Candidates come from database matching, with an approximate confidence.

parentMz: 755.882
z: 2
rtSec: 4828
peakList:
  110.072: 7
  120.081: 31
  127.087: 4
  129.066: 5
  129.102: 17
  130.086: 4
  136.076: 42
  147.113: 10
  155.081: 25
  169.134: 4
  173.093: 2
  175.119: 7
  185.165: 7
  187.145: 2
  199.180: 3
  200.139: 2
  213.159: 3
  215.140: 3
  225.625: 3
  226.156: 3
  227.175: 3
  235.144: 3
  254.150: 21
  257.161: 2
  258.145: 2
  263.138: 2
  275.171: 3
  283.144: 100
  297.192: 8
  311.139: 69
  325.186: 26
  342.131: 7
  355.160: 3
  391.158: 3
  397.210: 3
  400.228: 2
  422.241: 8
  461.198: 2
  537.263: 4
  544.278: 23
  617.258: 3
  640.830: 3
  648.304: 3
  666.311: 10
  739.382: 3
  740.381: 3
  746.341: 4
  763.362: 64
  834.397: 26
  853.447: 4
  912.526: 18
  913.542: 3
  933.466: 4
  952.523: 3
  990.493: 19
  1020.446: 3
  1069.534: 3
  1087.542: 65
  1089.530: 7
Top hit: FYLPGVAPEDFQK, 99%
Modifications: none; Intensity explained: 84%; Bond coverage: 11 of 12; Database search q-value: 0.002; Protein: Transmembrane 9 superfamily member (A0A3Q7HHJ5); Residues: 29-41; Peptide ends: one end was not made by the enzyme; Residues whose order the peaks leave open: F1-Y2
Assignments: [(283.144, "a2"), (311.139, "b2"), (1087.542, "y10"), (763.362, "y6"), (136.076, "immonium Y"), (120.081, "immonium F"), (834.397, "y7"), (325.186, "int PGVA"), (155.081, "int PG"), (544.278, "y10^2+"), (254.150, "int PGV"), (990.493, "y9"), (129.102, "y1-18"), (147.113, "y1"), (666.311, "y5"), (422.241, "y3"), (342.131, "int PED"), (1089.530, "b10"), (933.466, "y8"), (130.086, "y1-17"), (537.263, "y4"), (127.087, "int PG-28"), (746.341, "y6-17"), (617.258, "int PEDFQ"), (397.210, "int VAPE"), (648.304, "y5-18"), (1069.534, "y10-18"), (275.171, "y2"), (258.145, "y2-17"), (257.161, "y2-18")]

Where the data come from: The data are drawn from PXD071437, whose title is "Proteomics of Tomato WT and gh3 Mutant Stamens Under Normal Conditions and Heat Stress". Source organism: Solanum lycopersicum. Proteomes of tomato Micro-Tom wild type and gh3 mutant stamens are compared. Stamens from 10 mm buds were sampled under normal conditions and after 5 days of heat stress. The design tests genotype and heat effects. Sample conditions: strain: Micro-Tom; material: stamens from 10 mm floral buds. Digestion of the proteins employed trypsin. The peptides were measured on Q Exactive.